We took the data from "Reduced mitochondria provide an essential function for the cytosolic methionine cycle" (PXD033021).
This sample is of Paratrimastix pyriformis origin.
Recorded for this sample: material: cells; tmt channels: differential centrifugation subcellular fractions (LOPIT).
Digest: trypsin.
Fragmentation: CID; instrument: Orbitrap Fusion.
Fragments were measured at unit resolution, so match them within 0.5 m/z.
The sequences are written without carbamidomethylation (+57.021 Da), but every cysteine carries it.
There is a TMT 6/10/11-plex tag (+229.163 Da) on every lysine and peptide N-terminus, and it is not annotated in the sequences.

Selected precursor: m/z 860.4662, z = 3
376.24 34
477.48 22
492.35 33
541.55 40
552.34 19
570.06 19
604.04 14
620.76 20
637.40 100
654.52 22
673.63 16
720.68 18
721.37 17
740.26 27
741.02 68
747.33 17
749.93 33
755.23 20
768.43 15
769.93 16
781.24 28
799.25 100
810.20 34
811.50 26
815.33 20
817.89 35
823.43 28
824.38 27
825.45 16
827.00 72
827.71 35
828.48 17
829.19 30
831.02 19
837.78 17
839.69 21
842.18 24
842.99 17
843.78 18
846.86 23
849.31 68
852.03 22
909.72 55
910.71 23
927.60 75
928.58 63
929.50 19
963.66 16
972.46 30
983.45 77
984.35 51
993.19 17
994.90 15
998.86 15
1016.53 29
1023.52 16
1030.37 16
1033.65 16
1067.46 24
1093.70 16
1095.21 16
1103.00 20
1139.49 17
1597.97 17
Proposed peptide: VLVISSVPSLDTGVCN(deam)ACTK (95%)
PTMs: deamidation on N16 | Formula: C105[13C]8H193N25[15N]2O36S2 | Explained intensity: 37% | Backbone bonds with an ion: 9 of 19 | Species: Paratrimastix pyriformis | Measured neutral mass: 2578.377 Da | Order not fixed by the main ion series: V1-I4, S5-V7, P8-D11, N16-A17, C18-T19
Annotation:
376.24 y1
492.35 y6++
604.04 b10-H2O++
620.76 y9++
637.40 y3
654.52 b4
749.93 b13++
799.25 b14++
823.43 y5
827.00 y13++
927.60 b7
963.66 y16++
983.45 y6
984.35 y6 13C
1093.70 b9-H2O or b19-H2O++
1139.49 y8